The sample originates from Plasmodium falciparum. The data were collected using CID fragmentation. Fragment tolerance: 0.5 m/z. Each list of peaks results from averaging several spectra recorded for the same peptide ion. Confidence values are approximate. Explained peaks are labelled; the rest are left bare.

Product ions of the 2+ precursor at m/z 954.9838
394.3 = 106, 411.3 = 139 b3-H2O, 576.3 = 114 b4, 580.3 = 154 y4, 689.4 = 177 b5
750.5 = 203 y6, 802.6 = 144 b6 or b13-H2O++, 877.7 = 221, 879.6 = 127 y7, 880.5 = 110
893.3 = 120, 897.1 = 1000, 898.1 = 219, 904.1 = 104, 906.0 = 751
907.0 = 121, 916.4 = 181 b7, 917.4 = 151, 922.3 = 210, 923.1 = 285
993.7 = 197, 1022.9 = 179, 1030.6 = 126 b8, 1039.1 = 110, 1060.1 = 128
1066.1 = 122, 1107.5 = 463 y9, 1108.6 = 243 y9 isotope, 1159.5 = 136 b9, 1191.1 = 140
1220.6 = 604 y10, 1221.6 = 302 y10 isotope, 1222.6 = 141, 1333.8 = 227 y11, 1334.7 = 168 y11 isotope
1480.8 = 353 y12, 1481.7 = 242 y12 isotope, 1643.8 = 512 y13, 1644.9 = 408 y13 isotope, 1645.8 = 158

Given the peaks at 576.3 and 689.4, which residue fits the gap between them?
gap=113.1; residue=leucine or isoleucine (L/I); residue mass=113.1

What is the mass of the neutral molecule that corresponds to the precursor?
1907.953 Da, i.e. (m/z − 1.00728) × 2.

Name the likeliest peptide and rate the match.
{"HQYFILNNEGIEYLR": "99%"}